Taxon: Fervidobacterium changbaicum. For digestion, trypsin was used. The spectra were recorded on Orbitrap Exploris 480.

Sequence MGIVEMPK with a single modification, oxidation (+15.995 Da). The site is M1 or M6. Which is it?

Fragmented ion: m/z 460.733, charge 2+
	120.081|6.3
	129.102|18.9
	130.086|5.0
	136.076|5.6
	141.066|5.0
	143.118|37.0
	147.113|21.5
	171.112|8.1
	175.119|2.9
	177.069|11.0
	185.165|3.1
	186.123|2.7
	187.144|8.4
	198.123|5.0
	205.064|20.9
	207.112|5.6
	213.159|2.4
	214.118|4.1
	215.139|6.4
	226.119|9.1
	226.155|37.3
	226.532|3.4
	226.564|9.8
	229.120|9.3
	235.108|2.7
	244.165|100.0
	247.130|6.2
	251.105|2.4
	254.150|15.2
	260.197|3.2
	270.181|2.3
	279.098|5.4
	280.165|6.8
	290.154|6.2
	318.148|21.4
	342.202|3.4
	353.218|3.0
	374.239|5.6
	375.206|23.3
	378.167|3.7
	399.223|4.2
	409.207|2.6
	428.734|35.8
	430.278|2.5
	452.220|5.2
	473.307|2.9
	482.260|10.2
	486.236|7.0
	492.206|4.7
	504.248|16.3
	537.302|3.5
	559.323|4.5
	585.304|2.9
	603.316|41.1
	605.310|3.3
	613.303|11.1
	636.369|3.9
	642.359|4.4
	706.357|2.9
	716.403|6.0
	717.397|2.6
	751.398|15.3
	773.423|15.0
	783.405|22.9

The assignment to M1 agrees with b3 at 318.148, y3 at 375.206 and y5 at 603.316, while the assignment to M6 does not. The position is M1, as in M(ox)GIVEMPK.

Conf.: 0.99
Fragment ions:
129.102 → y1-H2O
130.086 → y1-NH3
141.066 → b2-CH4SO
143.118 → int GI-CO
147.113 → y1
171.112 → int GI
177.069 → a2
185.165 → int IV-CO
205.064 → b2
213.159 → int IV
226.155 → y2-H2O
229.120 → int VE
244.165 → y2
254.150 → b3-CH4SO
270.181 → int GIV
290.154 → a3
318.148 → b3
342.202 → int IVE
353.218 → b4-CH4SO
375.206 → y3
399.223 → int GIVE
428.734 → precursor-CH4SO++
452.220 → precursor-NH3++
482.260 → b5-CH4SO
486.236 → y4-H2O
504.248 → y4
585.304 → y5-H2O
603.316 → y5
613.303 → b6-CH4SO
716.403 → y6
773.423 → y7